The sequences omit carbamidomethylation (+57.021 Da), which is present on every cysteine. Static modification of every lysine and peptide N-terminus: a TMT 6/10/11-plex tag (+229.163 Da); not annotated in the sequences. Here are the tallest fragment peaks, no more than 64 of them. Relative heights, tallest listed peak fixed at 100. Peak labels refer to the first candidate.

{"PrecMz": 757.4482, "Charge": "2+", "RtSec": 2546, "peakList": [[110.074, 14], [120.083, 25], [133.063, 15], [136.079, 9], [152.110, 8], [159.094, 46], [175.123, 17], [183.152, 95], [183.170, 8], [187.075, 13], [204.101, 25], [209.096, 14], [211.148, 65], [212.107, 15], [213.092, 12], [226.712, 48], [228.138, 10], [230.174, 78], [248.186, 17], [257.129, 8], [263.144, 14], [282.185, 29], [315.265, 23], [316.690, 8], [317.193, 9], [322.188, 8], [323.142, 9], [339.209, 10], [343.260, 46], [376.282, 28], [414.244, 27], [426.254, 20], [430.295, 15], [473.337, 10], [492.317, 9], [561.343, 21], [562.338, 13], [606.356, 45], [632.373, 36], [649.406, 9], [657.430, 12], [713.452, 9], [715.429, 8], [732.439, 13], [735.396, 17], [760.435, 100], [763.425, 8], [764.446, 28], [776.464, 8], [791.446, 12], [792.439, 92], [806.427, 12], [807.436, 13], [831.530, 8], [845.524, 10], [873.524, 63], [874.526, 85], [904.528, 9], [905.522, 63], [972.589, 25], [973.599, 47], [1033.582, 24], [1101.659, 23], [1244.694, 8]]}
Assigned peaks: 760.44 is b_5+, 230.17 is tag ion, 873.52 is b_6+, 343.26 is b_1+, 632.37 is b_4+, 282.19 is internal PIA, 414.24 is y_4+, 972.59 is b_7+, 204.10 is y_2+, 315.27 is a_1+, 561.34 is b_3+, 133.06 is y_1+, 430.30 is b_2+, 187.08 is y_2-NH3+, 562.34 is b_3+ iso1, 732.44 is a_5+, 845.52 is a_6+, 339.21 is internal QPI, 317.19 is y_3+
Putative peptide: ISMAQLVQPIAN, 99%
Chemical formula: C64[13C]4H117N16[15N]O19S; Precursor error: +18.6 ppm; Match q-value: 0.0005; Neutral mass: 1512.882 Da; Cleavage: one end was not made by the enzyme

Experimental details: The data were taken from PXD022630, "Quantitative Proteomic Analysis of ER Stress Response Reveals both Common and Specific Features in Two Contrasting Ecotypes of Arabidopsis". Organism of origin: Arabidopsis thaliana. Experimental condition: material: whole seedlings. The digestion used trypsin. Note that the data were acquired on Q Exactive with HCD fragmentation.